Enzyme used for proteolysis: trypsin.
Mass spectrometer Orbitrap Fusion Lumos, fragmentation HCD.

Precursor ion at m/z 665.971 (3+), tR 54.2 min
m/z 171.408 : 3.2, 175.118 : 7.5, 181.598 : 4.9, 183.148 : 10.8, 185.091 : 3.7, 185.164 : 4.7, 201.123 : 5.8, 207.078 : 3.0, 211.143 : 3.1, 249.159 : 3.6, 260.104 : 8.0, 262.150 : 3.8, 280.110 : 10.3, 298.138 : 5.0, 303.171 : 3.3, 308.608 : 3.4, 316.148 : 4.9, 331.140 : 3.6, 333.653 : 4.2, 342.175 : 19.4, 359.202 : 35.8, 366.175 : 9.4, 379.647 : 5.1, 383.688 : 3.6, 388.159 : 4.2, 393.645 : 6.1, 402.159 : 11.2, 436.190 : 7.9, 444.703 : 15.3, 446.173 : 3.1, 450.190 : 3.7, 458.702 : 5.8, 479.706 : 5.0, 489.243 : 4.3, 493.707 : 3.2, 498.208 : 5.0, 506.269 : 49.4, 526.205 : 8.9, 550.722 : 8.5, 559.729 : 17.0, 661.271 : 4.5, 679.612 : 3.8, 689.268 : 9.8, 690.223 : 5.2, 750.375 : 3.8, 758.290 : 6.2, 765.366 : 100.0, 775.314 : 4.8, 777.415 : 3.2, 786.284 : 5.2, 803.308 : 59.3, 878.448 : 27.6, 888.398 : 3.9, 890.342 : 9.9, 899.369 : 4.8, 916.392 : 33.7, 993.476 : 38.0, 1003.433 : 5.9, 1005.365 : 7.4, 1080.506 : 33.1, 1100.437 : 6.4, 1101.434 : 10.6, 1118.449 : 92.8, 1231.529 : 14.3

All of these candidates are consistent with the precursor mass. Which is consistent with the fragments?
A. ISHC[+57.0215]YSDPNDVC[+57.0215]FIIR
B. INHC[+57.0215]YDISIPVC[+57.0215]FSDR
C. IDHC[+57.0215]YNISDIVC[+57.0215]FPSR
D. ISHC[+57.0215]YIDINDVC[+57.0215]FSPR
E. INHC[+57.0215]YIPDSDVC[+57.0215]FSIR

The peptide is IDHC[+57.0215]YNISDIVC[+57.0215]FPSR (C). b and y ions matched: 5 for A, 8 for B, 20 for C, 10 for D and 1 for E.

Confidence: 99%
Labelled peaks:
- y1, 175.118
- internal-PS, 185.091
- a2, 201.123
- internal-VC[+57.0215], 260.104
- y2, 262.150
- internal-ISD-H2O, 298.138
- internal-ISD, 316.148
- y5++, 333.653
- y3-NH3, 342.175
- y3, 359.202
- b3, 366.175
- b6-NH3++, 393.645
- b6++, 402.159
- b7-NH3++, 450.190
- b7++, 458.702
- y4-NH3, 489.243
- b8-NH3++, 493.707
- a4, 498.208
- y4, 506.269
- b4, 526.205
- b9-H2O++, 550.722
- b9++, 559.729
- a5, 661.271
- b5, 689.268
- y6, 765.366
- a6, 775.314
- b6-NH3, 786.284
- b6, 803.308
- y7, 878.448
- a7, 888.398
- b7-NH3, 899.369
- b7, 916.392
- y8, 993.476
- b8, 1003.433
- y9, 1080.506
- b9-H2O, 1100.437
- b9-NH3, 1101.434
- b9, 1118.449
- b10, 1231.529